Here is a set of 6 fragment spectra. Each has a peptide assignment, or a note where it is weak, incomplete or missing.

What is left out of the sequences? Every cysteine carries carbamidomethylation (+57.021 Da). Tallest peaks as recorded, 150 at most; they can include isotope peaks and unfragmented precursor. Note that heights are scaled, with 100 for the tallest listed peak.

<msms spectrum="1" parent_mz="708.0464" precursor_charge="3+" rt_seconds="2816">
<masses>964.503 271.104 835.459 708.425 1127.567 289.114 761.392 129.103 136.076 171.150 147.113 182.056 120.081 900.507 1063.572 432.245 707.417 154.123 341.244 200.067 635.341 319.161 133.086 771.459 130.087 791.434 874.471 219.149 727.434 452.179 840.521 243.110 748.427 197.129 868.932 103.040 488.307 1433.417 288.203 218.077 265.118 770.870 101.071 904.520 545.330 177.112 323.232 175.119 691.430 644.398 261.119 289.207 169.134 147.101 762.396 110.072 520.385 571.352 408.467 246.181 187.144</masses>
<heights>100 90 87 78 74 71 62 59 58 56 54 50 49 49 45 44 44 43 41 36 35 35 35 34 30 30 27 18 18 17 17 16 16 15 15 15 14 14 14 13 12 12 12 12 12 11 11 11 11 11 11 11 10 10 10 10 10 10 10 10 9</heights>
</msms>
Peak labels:
m/z 101.071: Q immonium
m/z 120.081: F immonium
m/z 129.103: y1-H2O
m/z 130.087: y1-NH3
m/z 147.113: y1
m/z 319.161: y3
m/z 432.245: y4
m/z 545.330: y5
m/z 644.398: y6
m/z 727.434: y7-CH4SO
m/z 761.392: b8
m/z 762.396: b8 M+1
m/z 791.434: y7
m/z 840.521: y8-CH4SO
m/z 874.471: b9
m/z 904.520: y8
Interpretation: KFVGGSGQISEQIM[Oxidation]VLLGDK - 90%
Chemical formula: C93H156N24O30S
Bond coverage: 9 of 19
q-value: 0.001

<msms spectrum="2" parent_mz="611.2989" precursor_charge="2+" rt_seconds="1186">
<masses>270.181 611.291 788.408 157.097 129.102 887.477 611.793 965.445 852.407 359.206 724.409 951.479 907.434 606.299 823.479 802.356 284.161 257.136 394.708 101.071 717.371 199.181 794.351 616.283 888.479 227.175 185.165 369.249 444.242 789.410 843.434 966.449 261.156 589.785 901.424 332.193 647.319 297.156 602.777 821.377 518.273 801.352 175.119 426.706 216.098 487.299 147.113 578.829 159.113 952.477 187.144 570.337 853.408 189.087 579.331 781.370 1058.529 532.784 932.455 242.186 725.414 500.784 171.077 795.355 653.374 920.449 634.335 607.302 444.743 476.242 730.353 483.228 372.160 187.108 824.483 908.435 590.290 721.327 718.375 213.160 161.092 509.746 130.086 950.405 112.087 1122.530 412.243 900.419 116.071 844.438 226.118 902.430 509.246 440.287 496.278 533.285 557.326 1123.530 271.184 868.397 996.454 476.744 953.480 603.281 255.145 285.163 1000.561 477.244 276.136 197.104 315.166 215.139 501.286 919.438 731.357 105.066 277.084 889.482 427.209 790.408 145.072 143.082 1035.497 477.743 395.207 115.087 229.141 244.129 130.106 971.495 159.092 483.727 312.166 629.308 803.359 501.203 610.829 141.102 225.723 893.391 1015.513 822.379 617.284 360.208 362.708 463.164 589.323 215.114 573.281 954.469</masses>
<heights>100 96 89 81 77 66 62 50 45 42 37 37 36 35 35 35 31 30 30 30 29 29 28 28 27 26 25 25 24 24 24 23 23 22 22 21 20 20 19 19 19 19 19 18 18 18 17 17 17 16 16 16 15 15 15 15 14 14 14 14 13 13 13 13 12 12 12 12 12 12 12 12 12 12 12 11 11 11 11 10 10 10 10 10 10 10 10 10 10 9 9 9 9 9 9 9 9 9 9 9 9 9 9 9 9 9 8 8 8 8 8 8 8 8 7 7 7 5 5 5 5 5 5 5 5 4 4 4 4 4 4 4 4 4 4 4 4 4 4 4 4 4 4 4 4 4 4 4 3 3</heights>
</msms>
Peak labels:
m/z 101.071: Q immonium
m/z 129.102: y1-H2O
m/z 130.086: y1-NH3
m/z 130.106: y1-H2O M+1
m/z 147.113: y1
m/z 159.092: W immonium
m/z 159.113: a2
m/z 187.108: b2
m/z 244.129: y2-NH3
m/z 261.156: y2
m/z 297.156: b3-H2O
m/z 315.166: b3
m/z 332.193: y3
m/z 509.246: y8-H2O++
m/z 509.746: y8-H2O++ M+1
m/z 518.273: y4
m/z 629.308: y5-H2O
m/z 647.319: y5
m/z 730.353: y6-CH4SO
m/z 731.357: y6-CH4SO M+1
m/z 794.351: y6
m/z 795.355: y6 M+1
m/z 843.434: y7-CH4SO
m/z 844.438: y7-CH4SO M+1
m/z 907.434: y7
m/z 908.435: y7 M+1
m/z 971.495: y8-CH4SO
m/z 1035.497: y8
m/z 1058.529: y9-CH4SO
m/z 1122.530: y9
m/z 1123.530: y9 M+1
Interpretation: VSQLM[Oxidation]EWANK - 90%
Chemical formula: C53H84N14O17S
Bond coverage: 9 of 9
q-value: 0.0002

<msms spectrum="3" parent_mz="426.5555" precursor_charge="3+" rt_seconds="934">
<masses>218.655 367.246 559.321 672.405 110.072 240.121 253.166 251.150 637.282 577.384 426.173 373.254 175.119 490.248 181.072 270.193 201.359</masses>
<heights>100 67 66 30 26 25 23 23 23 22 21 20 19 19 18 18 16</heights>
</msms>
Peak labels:
m/z 175.119: y1
m/z 253.166: b2-NH3
m/z 270.193: b2
m/z 367.246: b3
m/z 490.248: y4-CH4SO
m/z 577.384: b5
m/z 637.282: y5-CH4SO
Interpretation: LRPPIM[Oxidation]TM[Oxidation]MR - 35%; or LRPPIM[Oxidation]TMM[Oxidation]R - 25%; or LRPPIMTM[Oxidation]M[Oxidation]R - 25%
Same sequence; the site is what is uncertain.

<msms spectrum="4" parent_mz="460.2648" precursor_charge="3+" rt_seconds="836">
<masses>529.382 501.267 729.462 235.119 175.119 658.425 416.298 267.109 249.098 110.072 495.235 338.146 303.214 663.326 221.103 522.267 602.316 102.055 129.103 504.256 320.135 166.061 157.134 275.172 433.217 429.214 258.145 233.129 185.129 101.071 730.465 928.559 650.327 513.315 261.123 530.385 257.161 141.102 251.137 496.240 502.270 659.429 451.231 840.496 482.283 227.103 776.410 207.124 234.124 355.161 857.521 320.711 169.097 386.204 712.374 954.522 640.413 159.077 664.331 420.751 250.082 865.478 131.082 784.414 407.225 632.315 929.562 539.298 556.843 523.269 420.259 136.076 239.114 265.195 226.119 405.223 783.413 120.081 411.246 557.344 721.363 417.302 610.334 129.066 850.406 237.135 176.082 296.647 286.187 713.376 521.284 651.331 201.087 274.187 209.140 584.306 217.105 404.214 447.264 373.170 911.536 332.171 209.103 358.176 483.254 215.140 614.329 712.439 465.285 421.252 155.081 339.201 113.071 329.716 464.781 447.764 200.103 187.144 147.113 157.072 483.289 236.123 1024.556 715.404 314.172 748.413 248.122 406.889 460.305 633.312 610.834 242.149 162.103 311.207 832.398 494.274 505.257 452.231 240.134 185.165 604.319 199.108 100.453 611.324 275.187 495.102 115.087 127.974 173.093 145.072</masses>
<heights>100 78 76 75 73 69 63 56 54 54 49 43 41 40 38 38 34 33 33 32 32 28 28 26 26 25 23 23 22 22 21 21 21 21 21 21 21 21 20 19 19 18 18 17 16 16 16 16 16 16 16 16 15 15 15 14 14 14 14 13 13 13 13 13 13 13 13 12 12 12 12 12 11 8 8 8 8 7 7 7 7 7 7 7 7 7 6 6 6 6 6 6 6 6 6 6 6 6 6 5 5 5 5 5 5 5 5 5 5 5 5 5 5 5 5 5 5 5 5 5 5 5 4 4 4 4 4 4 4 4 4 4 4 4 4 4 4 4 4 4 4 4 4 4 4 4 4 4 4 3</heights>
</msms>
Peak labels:
m/z 101.071: Q immonium
m/z 102.055: a1
m/z 110.072: H immonium
m/z 157.134: internal AL-CO
m/z 173.093: internal AE-CO
m/z 175.119: y1
m/z 185.129: internal AL
m/z 200.103: internal AQ
m/z 201.087: internal AE
m/z 209.103: internal HA
m/z 226.119: b4++
m/z 239.114: a2
m/z 249.098: b2-H2O
m/z 265.195: y4++
m/z 267.109: b2
m/z 286.187: y2-NH3
m/z 303.214: y2
m/z 314.172: internal AEL
m/z 320.135: b3-H2O
m/z 320.711: y5-H2O++
m/z 329.716: y5++
m/z 338.146: b3
m/z 416.298: y3
m/z 417.302: y3 M+1
m/z 420.259: y7-H2O++
m/z 420.751: y7-NH3++
m/z 421.252: y7-NH3++ M+1
m/z 433.217: b4-H2O
m/z 451.231: b4
m/z 452.231: b4 M+1
m/z 464.781: y8++
m/z 465.285: y8++ M+1
m/z 494.274: a5
m/z 504.256: b5-H2O
m/z 505.257: b5-H2O M+1
m/z 522.267: b5
m/z 523.269: b5 M+1
m/z 529.382: y4
m/z 530.385: y4 M+1
m/z 556.843: y10++
m/z 557.344: y10++ M+1
m/z 632.315: b6-H2O
m/z 640.413: y5-H2O
m/z 650.327: b6
m/z 651.331: b6 M+1
m/z 658.425: y5
m/z 659.429: y5 M+1
m/z 712.439: y6-NH3
m/z 721.363: b7
m/z 729.462: y6
m/z 730.465: y6 M+1
m/z 832.398: b8-H2O
m/z 840.496: y7-NH3
m/z 850.406: b8
m/z 857.521: y7
m/z 911.536: y8-NH3
m/z 928.559: y8
m/z 929.562: y8 M+1
Interpretation: EHALAQAELLKR - 99%
Chemical formula: C60H103N19O18
Bond coverage: 10 of 11
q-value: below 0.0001

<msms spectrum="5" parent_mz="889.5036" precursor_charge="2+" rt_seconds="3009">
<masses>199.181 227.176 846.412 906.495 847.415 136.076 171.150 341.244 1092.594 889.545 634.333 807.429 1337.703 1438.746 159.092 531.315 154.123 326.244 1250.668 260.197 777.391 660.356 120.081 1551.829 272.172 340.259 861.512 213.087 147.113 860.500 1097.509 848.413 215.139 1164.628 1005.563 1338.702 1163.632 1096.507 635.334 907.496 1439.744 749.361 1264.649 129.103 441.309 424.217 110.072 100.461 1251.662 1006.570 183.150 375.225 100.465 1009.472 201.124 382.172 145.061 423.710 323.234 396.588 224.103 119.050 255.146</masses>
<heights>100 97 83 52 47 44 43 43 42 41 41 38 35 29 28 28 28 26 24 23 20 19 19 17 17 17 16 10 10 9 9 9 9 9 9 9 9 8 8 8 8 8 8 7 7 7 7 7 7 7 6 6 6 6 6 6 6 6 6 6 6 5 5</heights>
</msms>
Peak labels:
m/z 120.081: F immonium
m/z 129.103: y1-H2O
m/z 147.113: y1
m/z 199.181: a2
m/z 215.139: internal LT
m/z 227.176: b2
m/z 260.197: y2
m/z 340.259: b3
m/z 375.225: y3
m/z 441.309: b4
m/z 531.315: y5
m/z 660.356: y6
m/z 807.429: y7
m/z 906.495: y8
m/z 907.496: y8 M+1
m/z 1005.563: y9
m/z 1006.570: y9 M+1
m/z 1092.594: y10
m/z 1163.632: y11
m/z 1164.628: y11 M+1
m/z 1250.668: y12
m/z 1251.662: y12 M+1
m/z 1337.703: y13
m/z 1338.702: y13 M+1
m/z 1438.746: y14
m/z 1439.744: y14 M+1
m/z 1551.829: y15
Interpretation: LILTSSASVVFEGVDIK - 99%
Chemical formula: C81H136N18O26
Bond coverage: 14 of 16
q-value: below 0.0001

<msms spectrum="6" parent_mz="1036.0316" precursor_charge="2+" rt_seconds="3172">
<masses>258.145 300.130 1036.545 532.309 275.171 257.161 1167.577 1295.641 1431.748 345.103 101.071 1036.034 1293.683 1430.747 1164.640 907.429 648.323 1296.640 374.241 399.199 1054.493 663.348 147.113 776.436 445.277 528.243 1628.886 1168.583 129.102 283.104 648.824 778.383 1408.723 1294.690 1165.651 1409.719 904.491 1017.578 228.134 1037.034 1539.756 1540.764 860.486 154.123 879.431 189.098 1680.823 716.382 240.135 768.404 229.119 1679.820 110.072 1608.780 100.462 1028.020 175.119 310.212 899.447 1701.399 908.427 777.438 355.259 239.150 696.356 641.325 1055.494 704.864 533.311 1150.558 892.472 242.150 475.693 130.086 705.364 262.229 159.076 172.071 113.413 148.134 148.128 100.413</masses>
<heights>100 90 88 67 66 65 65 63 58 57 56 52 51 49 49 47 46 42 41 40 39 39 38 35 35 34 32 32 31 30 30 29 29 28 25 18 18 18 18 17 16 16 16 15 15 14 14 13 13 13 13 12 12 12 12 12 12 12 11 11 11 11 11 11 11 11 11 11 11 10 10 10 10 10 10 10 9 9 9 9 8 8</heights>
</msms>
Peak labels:
m/z 101.071: Q immonium
m/z 110.072: H immonium
m/z 129.102: y1-H2O
m/z 130.086: y1-NH3
m/z 147.113: y1
m/z 159.076: internal SA
m/z 172.071: b2
m/z 228.134: internal QV
m/z 229.119: internal VE
m/z 242.150: internal LQ
m/z 257.161: y2-H2O
m/z 258.145: y2-NH3
m/z 275.171: y2
m/z 283.104: b3-NH3
m/z 300.130: b3
m/z 374.241: y3
m/z 399.199: b4
m/z 445.277: y4
m/z 528.243: b5
m/z 532.309: y5
m/z 533.311: y5 M+1
m/z 641.325: b6
m/z 648.323: b11++
m/z 648.824: b11++ M+1
m/z 663.348: y6
m/z 696.356: b12-NH3++
m/z 704.864: b12++
m/z 705.364: b12++ M+1
m/z 776.436: y7
m/z 777.438: y7 M+1
m/z 778.383: b7
m/z 879.431: a8
m/z 904.491: y8
m/z 907.429: b8
m/z 908.427: b8 M+1
m/z 1017.578: y9
m/z 1036.034: prec++
m/z 1054.493: b9
m/z 1055.494: b9 M+1
m/z 1150.558: b10-NH3
m/z 1164.640: y10
m/z 1165.651: y10 M+1
m/z 1167.577: b10
m/z 1168.583: b10 M+1
m/z 1293.683: y11
m/z 1294.690: y11 M+1
m/z 1295.641: b11
m/z 1296.640: b11 M+1
m/z 1408.723: b12
m/z 1409.719: b12 M+1
m/z 1430.747: y12
m/z 1431.748: y12 M+1
m/z 1539.756: b13
m/z 1540.764: b13 M+1
m/z 1608.780: b14-H2O
m/z 1679.820: b15-H2O
m/z 1680.823: b15-H2O M+1
Interpretation: NGQVELHEFLQLMSAVQK - 99%
Chemical formula: C91H147N25O28S
Bond coverage: 16 of 17
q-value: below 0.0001

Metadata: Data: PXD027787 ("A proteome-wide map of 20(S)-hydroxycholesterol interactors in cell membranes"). Organism of origin: Mus musculus. Sample conditions: strain: NIH3T3; material: cell lysate; extract: biotinylated 20(S)-hydroxycholesterol probe pulldown. Cleaved with trypsin. Tandem mass spectra were obtained by HCD.